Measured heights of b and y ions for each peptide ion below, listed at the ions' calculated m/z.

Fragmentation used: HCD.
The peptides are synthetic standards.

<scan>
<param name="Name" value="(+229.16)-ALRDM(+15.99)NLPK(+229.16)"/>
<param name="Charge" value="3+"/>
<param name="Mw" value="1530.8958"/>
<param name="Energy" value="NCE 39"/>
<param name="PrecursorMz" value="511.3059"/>
<data>
  <ion mz="237.1679" intensity="160" annotation="y2^2"/>
  <ion mz="285.6999" intensity="50" annotation="b3^2"/>
  <ion mz="301.2073" intensity="40" annotation="b1"/>
  <ion mz="343.2133" intensity="190" annotation="b4^2"/>
  <ion mz="376.2757" intensity="210" annotation="y1"/>
  <ion mz="414.2914" intensity="70" annotation="b2"/>
  <ion mz="473.3285" intensity="999" annotation="y2"/>
  <ion mz="473.7525" intensity="40" annotation="b6^2"/>
  <ion mz="530.2946" intensity="30" annotation="b7^2"/>
  <ion mz="586.4125" intensity="60" annotation="y3"/>
  <ion mz="685.4194" intensity="30" annotation="b4"/>
  <ion mz="700.4555" intensity="40" annotation="y4"/>
  <ion mz="1156.6346" intensity="20" annotation="b8"/>
</data>
</scan>

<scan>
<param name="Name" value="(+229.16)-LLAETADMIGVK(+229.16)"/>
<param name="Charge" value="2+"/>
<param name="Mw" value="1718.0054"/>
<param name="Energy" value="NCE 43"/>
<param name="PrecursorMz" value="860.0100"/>
<data>
  <ion mz="343.2543" intensity="999" annotation="b1"/>
  <ion mz="376.2757" intensity="539" annotation="y1"/>
  <ion mz="456.3383" intensity="559" annotation="b2"/>
  <ion mz="475.3441" intensity="120" annotation="y2"/>
  <ion mz="527.3754" intensity="300" annotation="b3"/>
  <ion mz="532.3656" intensity="410" annotation="y3"/>
  <ion mz="645.4497" intensity="110" annotation="y4"/>
  <ion mz="656.4180" intensity="250" annotation="b4"/>
  <ion mz="757.4657" intensity="100" annotation="b5"/>
  <ion mz="776.4902" intensity="140" annotation="y5"/>
  <ion mz="828.5028" intensity="50" annotation="b6"/>
  <ion mz="891.5171" intensity="40" annotation="y6"/>
  <ion mz="943.5298" intensity="390" annotation="b7"/>
  <ion mz="962.5542" intensity="30" annotation="y7"/>
  <ion mz="1063.6019" intensity="30" annotation="y8"/>
  <ion mz="1074.5703" intensity="100" annotation="b8"/>
  <ion mz="1187.6543" intensity="30" annotation="b9"/>
  <ion mz="1192.6445" intensity="10" annotation="y9"/>
  <ion mz="1244.6758" intensity="30" annotation="b10"/>
  <ion mz="1263.6816" intensity="20" annotation="y10"/>
  <ion mz="1376.7656" intensity="20" annotation="y11"/>
</data>
</scan>

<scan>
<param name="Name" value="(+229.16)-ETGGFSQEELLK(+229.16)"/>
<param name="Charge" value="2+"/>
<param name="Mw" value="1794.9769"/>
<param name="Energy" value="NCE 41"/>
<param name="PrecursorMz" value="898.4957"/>
<data>
  <ion mz="359.2128" intensity="869" annotation="b1"/>
  <ion mz="376.2757" intensity="999" annotation="y1"/>
  <ion mz="460.2605" intensity="350" annotation="b2"/>
  <ion mz="489.3598" intensity="460" annotation="y2"/>
  <ion mz="517.2819" intensity="280" annotation="b3"/>
  <ion mz="574.3034" intensity="619" annotation="b4"/>
  <ion mz="602.4438" intensity="310" annotation="y3"/>
  <ion mz="721.3718" intensity="470" annotation="b5"/>
  <ion mz="731.4865" intensity="180" annotation="y4"/>
  <ion mz="808.4039" intensity="310" annotation="b6"/>
  <ion mz="860.5291" intensity="120" annotation="y5"/>
  <ion mz="936.4624" intensity="310" annotation="b7"/>
  <ion mz="988.5876" intensity="40" annotation="y6"/>
  <ion mz="1065.5050" intensity="370" annotation="b8"/>
  <ion mz="1075.6196" intensity="80" annotation="y7"/>
  <ion mz="1194.5476" intensity="430" annotation="b9"/>
  <ion mz="1222.6881" intensity="20" annotation="y8"/>
  <ion mz="1307.6317" intensity="130" annotation="b10"/>
  <ion mz="1336.7310" intensity="30" annotation="y10"/>
  <ion mz="1420.7157" intensity="50" annotation="b11"/>
  <ion mz="1437.7787" intensity="30" annotation="y11"/>
</data>
</scan>

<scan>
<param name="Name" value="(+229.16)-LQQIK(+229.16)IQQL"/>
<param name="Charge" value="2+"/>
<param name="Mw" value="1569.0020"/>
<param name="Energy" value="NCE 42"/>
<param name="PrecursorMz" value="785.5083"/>
<data>
  <ion mz="132.1019" intensity="30" annotation="y1"/>
  <ion mz="260.1605" intensity="30" annotation="y2"/>
  <ion mz="343.2543" intensity="769" annotation="b1"/>
  <ion mz="388.2191" intensity="20" annotation="y3"/>
  <ion mz="471.3128" intensity="619" annotation="b2"/>
  <ion mz="486.3262" intensity="50" annotation="y6^2"/>
  <ion mz="535.3604" intensity="709" annotation="b5^2"/>
  <ion mz="591.9023" intensity="320" annotation="b6^2"/>
  <ion mz="599.3714" intensity="999" annotation="b3"/>
  <ion mz="655.9316" intensity="380" annotation="b7^2"/>
  <ion mz="712.4555" intensity="569" annotation="b4"/>
  <ion mz="719.9609" intensity="70" annotation="b8^2"/>
  <ion mz="858.5610" intensity="290" annotation="y5"/>
  <ion mz="971.6451" intensity="100" annotation="y6"/>
  <ion mz="1069.7134" intensity="80" annotation="b5"/>
  <ion mz="1099.7036" intensity="80" annotation="y7"/>
  <ion mz="1227.7622" intensity="100" annotation="y8"/>
</data>
</scan>

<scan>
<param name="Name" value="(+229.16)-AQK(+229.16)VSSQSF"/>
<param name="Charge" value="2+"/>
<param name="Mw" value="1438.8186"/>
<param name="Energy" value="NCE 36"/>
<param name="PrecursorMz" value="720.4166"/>
<data>
  <ion mz="166.0863" intensity="110" annotation="y1"/>
  <ion mz="253.1183" intensity="80" annotation="y2"/>
  <ion mz="301.2073" intensity="320" annotation="b1"/>
  <ion mz="381.1768" intensity="30" annotation="y3"/>
  <ion mz="429.2659" intensity="140" annotation="b2"/>
  <ion mz="443.2997" intensity="430" annotation="b4^2"/>
  <ion mz="486.8158" intensity="539" annotation="b5^2"/>
  <ion mz="530.3318" intensity="480" annotation="b6^2"/>
  <ion mz="594.3611" intensity="999" annotation="b7^2"/>
  <ion mz="637.8771" intensity="599" annotation="b8^2"/>
  <ion mz="786.5238" intensity="210" annotation="b3"/>
  <ion mz="885.5922" intensity="130" annotation="b4"/>
  <ion mz="972.6243" intensity="90" annotation="b5"/>
  <ion mz="1011.5672" intensity="180" annotation="y7"/>
  <ion mz="1059.6562" intensity="80" annotation="b6"/>
  <ion mz="1139.6259" intensity="190" annotation="y8"/>
  <ion mz="1187.7148" intensity="20" annotation="b7"/>
</data>
</scan>

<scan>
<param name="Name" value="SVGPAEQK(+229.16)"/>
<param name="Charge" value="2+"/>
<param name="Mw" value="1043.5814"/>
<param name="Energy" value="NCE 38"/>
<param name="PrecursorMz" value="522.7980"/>
<data>
  <ion mz="187.1077" intensity="160" annotation="b2"/>
  <ion mz="244.1292" intensity="60" annotation="b3"/>
  <ion mz="376.2757" intensity="869" annotation="y1"/>
  <ion mz="401.2370" intensity="549" annotation="y5^2"/>
  <ion mz="429.7478" intensity="290" annotation="y6^2"/>
  <ion mz="504.3343" intensity="999" annotation="y2"/>
  <ion mz="633.3769" intensity="769" annotation="y3"/>
  <ion mz="704.4140" intensity="569" annotation="y4"/>
  <ion mz="801.4668" intensity="140" annotation="y5"/>
  <ion mz="858.4882" intensity="260" annotation="y6"/>
</data>
</scan>

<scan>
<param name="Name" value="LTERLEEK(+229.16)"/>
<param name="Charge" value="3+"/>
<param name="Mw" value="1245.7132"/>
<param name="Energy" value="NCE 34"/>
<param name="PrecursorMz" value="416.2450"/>
<data>
  <ion mz="215.1390" intensity="30" annotation="b2"/>
  <ion mz="376.2757" intensity="80" annotation="y1"/>
  <ion mz="452.2767" intensity="80" annotation="y5^2"/>
  <ion mz="500.2827" intensity="20" annotation="b4"/>
  <ion mz="505.3183" intensity="70" annotation="y2"/>
  <ion mz="516.7980" intensity="410" annotation="y6^2"/>
  <ion mz="567.3218" intensity="999" annotation="y7^2"/>
  <ion mz="634.3609" intensity="20" annotation="y3"/>
  <ion mz="747.4450" intensity="30" annotation="y4"/>
</data>
</scan>

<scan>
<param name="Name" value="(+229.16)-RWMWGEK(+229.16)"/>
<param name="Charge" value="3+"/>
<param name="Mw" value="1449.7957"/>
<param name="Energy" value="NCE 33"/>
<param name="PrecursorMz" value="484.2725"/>
<data>
  <ion mz="193.6393" intensity="200" annotation="b1^2"/>
  <ion mz="281.6735" intensity="20" annotation="y3^2"/>
  <ion mz="286.6790" intensity="130" annotation="b2^2"/>
  <ion mz="352.1992" intensity="180" annotation="b3^2"/>
  <ion mz="374.7132" intensity="50" annotation="y4^2"/>
  <ion mz="376.2757" intensity="549" annotation="y1"/>
  <ion mz="386.2713" intensity="120" annotation="b1"/>
  <ion mz="445.2389" intensity="140" annotation="b4^2"/>
  <ion mz="473.7496" intensity="80" annotation="b5^2"/>
  <ion mz="505.3183" intensity="280" annotation="y2"/>
  <ion mz="538.2709" intensity="170" annotation="b6^2"/>
  <ion mz="562.3398" intensity="999" annotation="y3"/>
  <ion mz="572.3506" intensity="20" annotation="b2"/>
  <ion mz="703.3911" intensity="50" annotation="b3"/>
  <ion mz="748.4191" intensity="210" annotation="y4"/>
  <ion mz="879.4596" intensity="40" annotation="y5"/>
  <ion mz="889.4705" intensity="10" annotation="b4"/>
  <ion mz="1065.5389" intensity="20" annotation="y6"/>
  <ion mz="1075.5345" intensity="30" annotation="b6"/>
</data>
</scan>

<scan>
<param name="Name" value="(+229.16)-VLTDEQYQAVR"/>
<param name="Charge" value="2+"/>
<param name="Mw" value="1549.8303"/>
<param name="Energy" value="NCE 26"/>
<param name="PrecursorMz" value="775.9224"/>
<data>
  <ion mz="175.1190" intensity="443" annotation="y1"/>
  <ion mz="274.1874" intensity="31" annotation="y2"/>
  <ion mz="329.2386" intensity="700" annotation="b1"/>
  <ion mz="345.2245" intensity="62" annotation="y3"/>
  <ion mz="442.3227" intensity="371" annotation="b2"/>
  <ion mz="473.2831" intensity="62" annotation="y4"/>
  <ion mz="543.3704" intensity="144" annotation="b3"/>
  <ion mz="611.8068" intensity="21" annotation="y10^2"/>
  <ion mz="636.3464" intensity="82" annotation="y5"/>
  <ion mz="658.3973" intensity="803" annotation="b4"/>
  <ion mz="764.4050" intensity="268" annotation="y6"/>
  <ion mz="787.4399" intensity="278" annotation="b5"/>
  <ion mz="893.4476" intensity="937" annotation="y7"/>
  <ion mz="915.4985" intensity="381" annotation="b6"/>
  <ion mz="1008.4745" intensity="206" annotation="y8"/>
  <ion mz="1078.5618" intensity="206" annotation="b7"/>
  <ion mz="1109.5222" intensity="505" annotation="y9"/>
  <ion mz="1206.6204" intensity="196" annotation="b8"/>
  <ion mz="1222.6062" intensity="999" annotation="y10"/>
  <ion mz="1277.6575" intensity="206" annotation="b9"/>
  <ion mz="1376.7260" intensity="268" annotation="b10"/>
</data>
</scan>

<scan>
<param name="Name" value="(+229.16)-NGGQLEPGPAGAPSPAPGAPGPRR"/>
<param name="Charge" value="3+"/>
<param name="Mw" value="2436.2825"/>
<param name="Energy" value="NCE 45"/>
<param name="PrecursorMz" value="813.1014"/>
<data>
  <ion mz="175.1190" intensity="190" annotation="y1"/>
  <ion mz="291.6772" intensity="60" annotation="y5^2"/>
  <ion mz="327.1957" intensity="20" annotation="y6^2"/>
  <ion mz="344.2131" intensity="140" annotation="b1"/>
  <ion mz="401.2346" intensity="90" annotation="b2"/>
  <ion mz="404.2328" intensity="140" annotation="y8^2"/>
  <ion mz="428.2728" intensity="10" annotation="y3"/>
  <ion mz="439.7514" intensity="20" annotation="y9^2"/>
  <ion mz="458.2561" intensity="240" annotation="b3"/>
  <ion mz="488.2778" intensity="70" annotation="y10^2"/>
  <ion mz="531.7938" intensity="20" annotation="y11^2"/>
  <ion mz="580.3202" intensity="30" annotation="y12^2"/>
  <ion mz="582.3470" intensity="70" annotation="y5"/>
  <ion mz="586.3146" intensity="999" annotation="b4"/>
  <ion mz="653.3842" intensity="20" annotation="y6"/>
  <ion mz="699.3987" intensity="470" annotation="b5"/>
  <ion mz="710.4056" intensity="30" annotation="y7"/>
  <ion mz="728.3944" intensity="20" annotation="y16^2"/>
  <ion mz="805.4315" intensity="50" annotation="y18^2"/>
  <ion mz="807.4584" intensity="100" annotation="y8"/>
  <ion mz="828.4413" intensity="669" annotation="b6"/>
  <ion mz="878.4955" intensity="30" annotation="y9"/>
  <ion mz="925.4941" intensity="50" annotation="b7"/>
  <ion mz="926.4948" intensity="20" annotation="y20^2"/>
  <ion mz="975.5483" intensity="60" annotation="y10"/>
  <ion mz="982.5155" intensity="150" annotation="b8"/>
  <ion mz="1062.5803" intensity="30" annotation="y11"/>
  <ion mz="1150.6053" intensity="10" annotation="b10"/>
  <ion mz="1159.6331" intensity="80" annotation="y12"/>
  <ion mz="1207.6268" intensity="20" annotation="b11"/>
  <ion mz="1287.6917" intensity="10" annotation="y14"/>
</data>
</scan>

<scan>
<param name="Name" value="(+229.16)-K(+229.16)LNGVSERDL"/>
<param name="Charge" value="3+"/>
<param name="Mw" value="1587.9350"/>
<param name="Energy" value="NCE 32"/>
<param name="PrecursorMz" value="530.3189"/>
<data>
  <ion mz="132.1019" intensity="200" annotation="y1"/>
  <ion mz="247.1288" intensity="240" annotation="y2"/>
  <ion mz="294.2177" intensity="599" annotation="b1^2"/>
  <ion mz="350.7597" intensity="440" annotation="b2^2"/>
  <ion mz="403.2299" intensity="480" annotation="y3"/>
  <ion mz="407.7812" intensity="639" annotation="b3^2"/>
  <ion mz="436.2919" intensity="420" annotation="b4^2"/>
  <ion mz="485.8261" intensity="919" annotation="b5^2"/>
  <ion mz="529.3422" intensity="699" annotation="b6^2"/>
  <ion mz="532.2725" intensity="60" annotation="y4"/>
  <ion mz="587.4281" intensity="80" annotation="b1"/>
  <ion mz="593.8635" intensity="999" annotation="b7^2"/>
  <ion mz="619.3046" intensity="260" annotation="y5"/>
  <ion mz="775.3945" intensity="280" annotation="y7"/>
  <ion mz="889.4374" intensity="260" annotation="y8"/>
  <ion mz="1002.5214" intensity="220" annotation="y9"/>
</data>
</scan>